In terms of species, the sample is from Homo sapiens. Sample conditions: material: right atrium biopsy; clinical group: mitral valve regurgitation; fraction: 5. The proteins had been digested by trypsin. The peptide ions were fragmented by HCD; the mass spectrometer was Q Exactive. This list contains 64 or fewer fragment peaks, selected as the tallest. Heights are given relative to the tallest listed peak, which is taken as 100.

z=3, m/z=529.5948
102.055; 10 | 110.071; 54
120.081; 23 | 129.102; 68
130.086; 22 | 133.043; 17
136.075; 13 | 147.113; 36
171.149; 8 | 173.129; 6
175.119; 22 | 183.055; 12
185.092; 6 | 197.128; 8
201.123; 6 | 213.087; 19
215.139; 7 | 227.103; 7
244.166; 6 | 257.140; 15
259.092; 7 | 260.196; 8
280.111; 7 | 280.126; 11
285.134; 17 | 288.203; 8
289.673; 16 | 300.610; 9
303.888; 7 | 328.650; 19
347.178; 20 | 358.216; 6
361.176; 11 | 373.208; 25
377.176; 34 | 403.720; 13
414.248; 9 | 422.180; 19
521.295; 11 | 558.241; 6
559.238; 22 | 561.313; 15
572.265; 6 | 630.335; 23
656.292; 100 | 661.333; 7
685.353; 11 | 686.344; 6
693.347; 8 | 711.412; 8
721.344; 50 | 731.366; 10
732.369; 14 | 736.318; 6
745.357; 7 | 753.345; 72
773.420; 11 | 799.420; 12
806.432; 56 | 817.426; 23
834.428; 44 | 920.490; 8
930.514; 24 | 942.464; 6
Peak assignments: 175.119 y1, 422.180 y3, 559.238 y4, 280.126 y4 2+, 656.292 y5, 328.650 y5 2+, 753.345 y6, 377.176 y6 2+, 201.123 b2, 414.248 b4, 561.313 b5, 721.344 b6, 361.176 b6 2+, 834.428 b7, 736.318 y6-NH3, 173.129 a2, 693.347 a6, 806.432 a7, 110.071 imm H, 120.081 imm F, 133.043 imm C(cam)
Peptide: SIRGFC[+57.0215]LPPHC[+57.0215]SR
Assignment confidence: 0.99
Elemental formula: C67H107N23O18S2
Precursor error: +1.2 ppm
Matched intensity: 51%
Backbone bonds with an ion: 9 of 12
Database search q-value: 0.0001
Protein: Creatine kinase B-type (CKB, P12277)
Organism: Homo sapiens
Order not fixed by the main ion series: S1-I2, R3-G4, C11-S12
Probably co-isolated: HFVGMLPEK (2+), giving 147.113 y1, 285.134 b2, 373.208 y3, 572.265 b5, 685.353 b6, 773.420 y7, 920.490 y8